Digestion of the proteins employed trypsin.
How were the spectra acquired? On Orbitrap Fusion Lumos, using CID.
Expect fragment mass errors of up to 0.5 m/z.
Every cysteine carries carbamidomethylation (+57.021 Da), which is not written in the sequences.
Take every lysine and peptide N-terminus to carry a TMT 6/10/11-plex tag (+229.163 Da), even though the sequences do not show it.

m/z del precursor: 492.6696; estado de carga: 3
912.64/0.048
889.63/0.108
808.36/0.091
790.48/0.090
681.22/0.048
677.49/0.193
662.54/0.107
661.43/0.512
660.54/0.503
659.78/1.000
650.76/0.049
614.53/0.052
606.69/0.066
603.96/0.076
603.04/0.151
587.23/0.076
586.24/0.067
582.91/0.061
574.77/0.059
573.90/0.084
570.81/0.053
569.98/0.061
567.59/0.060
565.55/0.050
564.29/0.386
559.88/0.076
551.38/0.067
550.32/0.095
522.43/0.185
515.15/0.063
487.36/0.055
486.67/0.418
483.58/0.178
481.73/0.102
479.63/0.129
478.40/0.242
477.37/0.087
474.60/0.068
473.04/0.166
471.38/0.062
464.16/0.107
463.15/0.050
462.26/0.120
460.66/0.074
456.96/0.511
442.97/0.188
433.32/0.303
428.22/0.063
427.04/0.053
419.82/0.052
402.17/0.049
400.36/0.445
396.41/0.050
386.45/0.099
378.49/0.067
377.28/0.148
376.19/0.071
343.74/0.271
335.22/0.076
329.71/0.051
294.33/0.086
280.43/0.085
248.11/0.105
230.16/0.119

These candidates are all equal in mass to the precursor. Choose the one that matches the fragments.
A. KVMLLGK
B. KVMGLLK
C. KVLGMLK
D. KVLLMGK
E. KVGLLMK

D.

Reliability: 0.99
Peak labels:
ion	m/z
b1 2+	294.33
b2 2+	343.74
y1	376.19
b3 2+	400.36
y2	433.32
b4 2+	456.96
precursor-H2O 3+	486.67
b5 2+	522.43
y3	564.29
y4	677.49
y5	790.48
y6	889.63
b4	912.64